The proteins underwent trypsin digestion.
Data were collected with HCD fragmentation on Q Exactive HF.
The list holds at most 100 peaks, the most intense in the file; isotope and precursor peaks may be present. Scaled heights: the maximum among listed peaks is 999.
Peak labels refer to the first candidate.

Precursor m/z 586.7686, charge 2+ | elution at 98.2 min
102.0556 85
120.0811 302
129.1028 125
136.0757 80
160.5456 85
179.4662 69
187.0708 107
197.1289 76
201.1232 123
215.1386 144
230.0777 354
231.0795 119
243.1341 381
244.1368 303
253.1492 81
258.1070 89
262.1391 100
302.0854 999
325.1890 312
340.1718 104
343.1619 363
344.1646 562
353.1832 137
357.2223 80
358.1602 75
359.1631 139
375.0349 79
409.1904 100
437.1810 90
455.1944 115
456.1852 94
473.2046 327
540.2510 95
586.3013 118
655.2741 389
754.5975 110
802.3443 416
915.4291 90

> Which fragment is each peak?
262.1391: y2, 540.2510: y4, 655.2741: y5, 802.3443: y6, 915.4291: y7, 187.0708: b2, 258.1070: b3, 129.1028: y1-H2O, 353.1832: b4-H2O, 102.0556: a1, 120.0811: immonium F

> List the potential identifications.
- EGALFDFMDK | very high

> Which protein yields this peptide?
Exopolyphosphatase (BSQ49_04575, A0A3S6QNK2, Liquorilactobacillus hordei), residues 297 to 306.

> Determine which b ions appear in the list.
b2 and b3.

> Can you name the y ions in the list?
y2, y4, y5, y6 and y7.

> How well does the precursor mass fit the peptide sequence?
We calculate m/z 586.7683, so the error is +0.6 ppm.